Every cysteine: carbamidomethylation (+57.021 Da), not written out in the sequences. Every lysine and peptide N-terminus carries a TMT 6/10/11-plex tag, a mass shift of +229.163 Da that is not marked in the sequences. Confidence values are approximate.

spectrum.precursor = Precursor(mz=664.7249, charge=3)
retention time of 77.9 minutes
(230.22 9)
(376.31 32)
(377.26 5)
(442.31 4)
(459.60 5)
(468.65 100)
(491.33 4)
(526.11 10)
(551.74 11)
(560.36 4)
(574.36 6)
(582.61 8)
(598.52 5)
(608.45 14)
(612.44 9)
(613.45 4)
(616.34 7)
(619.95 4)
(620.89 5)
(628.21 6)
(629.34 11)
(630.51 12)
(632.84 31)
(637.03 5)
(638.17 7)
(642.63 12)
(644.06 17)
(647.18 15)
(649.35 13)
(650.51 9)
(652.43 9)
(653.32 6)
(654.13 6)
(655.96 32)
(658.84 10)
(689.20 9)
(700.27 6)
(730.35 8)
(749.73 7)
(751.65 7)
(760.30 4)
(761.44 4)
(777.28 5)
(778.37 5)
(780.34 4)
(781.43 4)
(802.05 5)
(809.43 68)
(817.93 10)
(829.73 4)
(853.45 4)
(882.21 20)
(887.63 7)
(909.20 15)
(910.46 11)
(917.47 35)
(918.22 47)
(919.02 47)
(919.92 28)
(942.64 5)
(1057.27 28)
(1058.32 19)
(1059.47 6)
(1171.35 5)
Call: GSLENVLDSKDK
Probability correct: 99%
Formula: C78[13C]12H153N18[15N]3O28 | Share of listed intensity explained: 32% | Cleavages seen: 8 of 11 | Source protein: Ubiquitin carboxyl-terminal hydrolase 8 (USP8, P40818) | Location: 152-163 | Protein's organism: Homo sapiens | Residues the ladder does not order: S2-E4, S9-K10
What each peak is:
- 376.31: y1
- 377.26: y1 M+1
- 468.65: y4^2+
- 491.33: y2
- 526.11: y5^2+
- 582.61: y6^2+
- 616.34: b4
- 658.84: precursor-18^3+
- 689.20: y8^2+
- 730.35: b5
- 751.65: b10^2+
- 809.43: b11^2+
- 853.45: y11^2+
- 942.64: b7

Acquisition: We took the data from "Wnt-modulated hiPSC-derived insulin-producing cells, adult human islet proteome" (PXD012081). Organism of origin: Homo sapiens. Sample details: run type: fraction series; material: hiPSC-derived pancreatic endocrine cells and adult pancreatic islets (mixed in TMT pool); extract: basic pH reversed-phase peptide fraction. Enzymatic digestion was performed using trypsin. The instrument was Orbitrap Fusion, and the fragmentation method was CID. MS2 resolution: low (0.5 m/z tolerance).